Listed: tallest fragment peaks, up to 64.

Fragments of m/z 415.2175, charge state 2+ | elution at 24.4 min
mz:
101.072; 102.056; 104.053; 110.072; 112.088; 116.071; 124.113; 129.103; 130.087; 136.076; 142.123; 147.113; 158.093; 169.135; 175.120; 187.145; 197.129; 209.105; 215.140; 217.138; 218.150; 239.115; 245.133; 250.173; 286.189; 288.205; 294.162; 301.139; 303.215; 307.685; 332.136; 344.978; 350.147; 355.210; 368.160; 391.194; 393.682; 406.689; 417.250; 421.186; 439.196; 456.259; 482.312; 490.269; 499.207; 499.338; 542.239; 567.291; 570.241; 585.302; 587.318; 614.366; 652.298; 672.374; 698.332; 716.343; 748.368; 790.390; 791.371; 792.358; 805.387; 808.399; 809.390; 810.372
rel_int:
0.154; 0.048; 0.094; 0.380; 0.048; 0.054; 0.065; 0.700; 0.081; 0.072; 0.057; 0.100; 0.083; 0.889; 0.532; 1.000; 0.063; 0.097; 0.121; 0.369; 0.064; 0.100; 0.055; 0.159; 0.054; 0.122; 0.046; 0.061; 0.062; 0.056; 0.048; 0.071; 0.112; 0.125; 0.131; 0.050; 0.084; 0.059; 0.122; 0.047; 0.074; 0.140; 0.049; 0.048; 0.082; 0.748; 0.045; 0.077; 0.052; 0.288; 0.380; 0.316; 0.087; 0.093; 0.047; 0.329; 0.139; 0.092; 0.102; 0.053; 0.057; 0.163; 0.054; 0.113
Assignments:
  147.113 y1
  218.150 y2
  355.210 y3
  456.259 y4
  585.302 y5
  716.343 y6
  245.133 b2
  129.103 y1-H2O
  130.087 y1-NH3
  567.291 y5-H2O
  698.332 y6-H2O
  217.138 a2
  350.147 ETH-H2O internal
  368.160 ETH internal
  439.196 ETHA internal
  102.056 Imm-E
  104.053 Imm-M
  110.072 Imm-H
Proposed peptide: LMETHAK
Posterior probability: 0.99
Chemical formula: C35H60N10O11S
Calculated monoisotopic mass: 828.4164 Da
Backbone bonds with an ion: 6 of 6
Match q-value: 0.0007
Peptide ends: one end was not made by the enzyme
Order not shown by the fragments: none

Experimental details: The sample derives from Candida albicans. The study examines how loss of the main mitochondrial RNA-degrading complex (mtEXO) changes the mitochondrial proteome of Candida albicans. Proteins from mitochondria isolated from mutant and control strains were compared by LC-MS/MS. Conditions of this sample: material: isolated mitochondria; extract: FASP trypsin digest. Enzyme: trypsin. Fragmentation was carried out by HCD, with LTQ Orbitrap Elite as the instrument.